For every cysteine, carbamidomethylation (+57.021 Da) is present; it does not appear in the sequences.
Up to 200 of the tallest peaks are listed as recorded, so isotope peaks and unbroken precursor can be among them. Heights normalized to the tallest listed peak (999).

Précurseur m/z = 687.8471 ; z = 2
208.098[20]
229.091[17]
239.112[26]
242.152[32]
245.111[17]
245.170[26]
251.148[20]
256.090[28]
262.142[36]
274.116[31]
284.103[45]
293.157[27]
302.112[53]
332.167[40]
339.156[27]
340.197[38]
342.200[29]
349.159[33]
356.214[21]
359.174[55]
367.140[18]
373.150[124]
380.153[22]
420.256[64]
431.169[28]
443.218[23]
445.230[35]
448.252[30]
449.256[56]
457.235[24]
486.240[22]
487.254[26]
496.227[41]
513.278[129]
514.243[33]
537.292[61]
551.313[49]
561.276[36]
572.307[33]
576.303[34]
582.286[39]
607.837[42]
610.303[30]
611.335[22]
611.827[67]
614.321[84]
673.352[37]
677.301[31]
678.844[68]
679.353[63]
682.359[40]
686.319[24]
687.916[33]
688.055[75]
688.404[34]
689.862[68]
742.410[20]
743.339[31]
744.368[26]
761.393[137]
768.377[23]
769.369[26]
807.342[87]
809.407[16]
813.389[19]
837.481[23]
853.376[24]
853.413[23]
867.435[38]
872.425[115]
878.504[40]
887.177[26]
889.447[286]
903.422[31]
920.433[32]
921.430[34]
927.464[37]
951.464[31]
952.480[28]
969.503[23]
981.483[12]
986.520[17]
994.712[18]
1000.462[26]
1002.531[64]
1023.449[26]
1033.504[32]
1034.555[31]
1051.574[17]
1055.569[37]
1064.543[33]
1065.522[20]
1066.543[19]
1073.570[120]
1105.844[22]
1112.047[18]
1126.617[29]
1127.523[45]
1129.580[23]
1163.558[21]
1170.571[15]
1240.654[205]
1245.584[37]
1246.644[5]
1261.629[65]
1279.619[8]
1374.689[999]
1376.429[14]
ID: DWALQFTHQTK
ID confidence: 99%
Theoretical neutral mass: 1373.6728 Da
Explained intensity: 29%
Protein match: Disintegrin and metalloproteinase domain-containing protein 19 (Adam19, O35674)
Residues: 186-196
Protein's organism: Mus musculus
Peak labels: 274.116 is a2, 284.103 is b2-H2O, 302.112 is b2, 373.150 is b3, 445.230 is y7²⁺, 486.240 is b4, 513.278 is y4, 514.243 is int. QFTH, 537.292 is y9²⁺, 614.321 is y5, 678.844 is precursor-H2O²⁺, 743.339 is b6-H2O, 744.368 is y6-NH3, 761.393 is y6, 872.425 is y7-NH3, 889.447 is y7, 1002.531 is y8, 1055.569 is y9-H2O, 1073.570 is y9, 1127.523 is b9

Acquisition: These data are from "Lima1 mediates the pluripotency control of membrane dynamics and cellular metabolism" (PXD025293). Origin (species): Mus musculus. Recorded for this sample: treatment: proximity-dependent biotinylation of Lima1 interactors; extract: anti-biotin antibody enrichment of biotinylated peptides. The digestion used trypsin. Which instrument? timsTOF Pro. Fragments with a clear isotope pattern were recalculated as singly charged ions.